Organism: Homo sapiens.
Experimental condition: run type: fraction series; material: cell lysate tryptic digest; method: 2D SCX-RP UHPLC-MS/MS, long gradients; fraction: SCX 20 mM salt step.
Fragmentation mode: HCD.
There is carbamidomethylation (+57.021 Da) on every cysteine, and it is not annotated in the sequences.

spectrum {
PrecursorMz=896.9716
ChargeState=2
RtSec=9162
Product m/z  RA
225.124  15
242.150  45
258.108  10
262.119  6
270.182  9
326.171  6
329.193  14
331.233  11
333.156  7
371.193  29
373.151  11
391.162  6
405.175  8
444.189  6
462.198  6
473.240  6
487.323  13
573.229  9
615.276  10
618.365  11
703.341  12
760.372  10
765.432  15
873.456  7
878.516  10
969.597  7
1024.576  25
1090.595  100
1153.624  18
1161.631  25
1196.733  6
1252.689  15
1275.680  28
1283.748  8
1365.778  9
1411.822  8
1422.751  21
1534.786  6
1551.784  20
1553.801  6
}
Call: LQEFNAPDIFMGVLAK [99%]
Elemental formula: C83H129N19O23S | Monoisotopic mass: 1791.9229 Da | Bond coverage: 10 of 15 | Protein match: Protein SAAL1 (SAAL1, Q96ER3) | Protein positions: 89-104 | Order not fixed by the main ion series: L1-Q2, P7-D8, G12-V13, L14-K16
Marked peaks: b2-NH3+ (225.124), b2+ (242.150), internal QE (258.108), internal FN (262.119), internal GVL (270.182), internal PDI (326.171), y3+ (331.233), internal FNA (333.156), b3+ (371.193), internal EFN-H2O (373.151), internal EFN (391.162), internal QEF (405.175), internal EFNA (462.198), internal PDIF (473.240), y5+ (487.323), b5-NH3+ (615.276), y6+ (618.365), b6+ (703.341), y7+ (765.432), y8+ (878.516), y10+ (1090.595), y11+ (1161.631), y12+ (1275.680), y13+ (1422.751), y14+ (1551.784)